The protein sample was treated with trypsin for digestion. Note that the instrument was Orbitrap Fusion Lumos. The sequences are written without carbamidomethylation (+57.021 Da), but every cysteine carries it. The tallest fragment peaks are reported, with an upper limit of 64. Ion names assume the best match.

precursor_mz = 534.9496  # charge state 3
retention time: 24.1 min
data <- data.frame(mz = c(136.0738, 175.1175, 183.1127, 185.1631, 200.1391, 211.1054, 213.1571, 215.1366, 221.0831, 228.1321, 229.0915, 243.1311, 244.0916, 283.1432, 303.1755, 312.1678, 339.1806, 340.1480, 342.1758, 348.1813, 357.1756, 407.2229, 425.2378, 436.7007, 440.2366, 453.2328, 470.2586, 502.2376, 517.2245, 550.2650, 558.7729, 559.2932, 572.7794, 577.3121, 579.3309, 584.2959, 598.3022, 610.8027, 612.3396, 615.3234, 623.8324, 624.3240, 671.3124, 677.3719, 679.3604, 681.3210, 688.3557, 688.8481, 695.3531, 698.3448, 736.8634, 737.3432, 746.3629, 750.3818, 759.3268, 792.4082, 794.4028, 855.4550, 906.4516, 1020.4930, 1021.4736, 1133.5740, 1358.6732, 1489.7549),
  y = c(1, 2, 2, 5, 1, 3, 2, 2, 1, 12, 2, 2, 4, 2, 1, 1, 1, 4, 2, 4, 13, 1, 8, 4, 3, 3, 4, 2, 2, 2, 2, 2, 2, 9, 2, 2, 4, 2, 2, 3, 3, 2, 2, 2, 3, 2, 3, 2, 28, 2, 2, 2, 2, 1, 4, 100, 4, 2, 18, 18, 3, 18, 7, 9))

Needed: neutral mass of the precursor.
1601.827 Da; that is (m/z − 1.00728) times 3.

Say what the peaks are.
[(175.1175, "y1"), (200.1391, "a2"), (211.1054, "b2-NH3"), (215.1366, "EL-CO internal"), (228.1321, "b2"), (229.0915, "NN internal"), (243.1311, "EL internal"), (244.0916, "NE internal"), (303.1755, "y2"), (339.1806, "y6-H2O++"), (340.1480, "b3-NH3"), (342.1758, "LNN internal"), (348.1813, "y6++"), (357.1756, "b3"), (440.2366, "y3"), (453.2328, "b4-NH3"), (470.2586, "b4"), (502.2376, "y9-NH3++"), (558.7729, "y10-NH3++"), (598.3022, "y5"), (615.3234, "y11-NH3++"), (623.8324, "y11++"), (688.3557, "y12++"), (695.3531, "y6"), (736.8634, "y13-NH3++"), (792.4082, "y7"), (794.4028, "b7-NH3"), (906.4516, "y8"), (1020.4930, "y9"), (1133.5740, "y10"), (1358.6732, "y12-NH3"), (1489.7549, "y13")]

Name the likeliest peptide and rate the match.
INELLNNPPSAHQR
Confidence in the match: 99%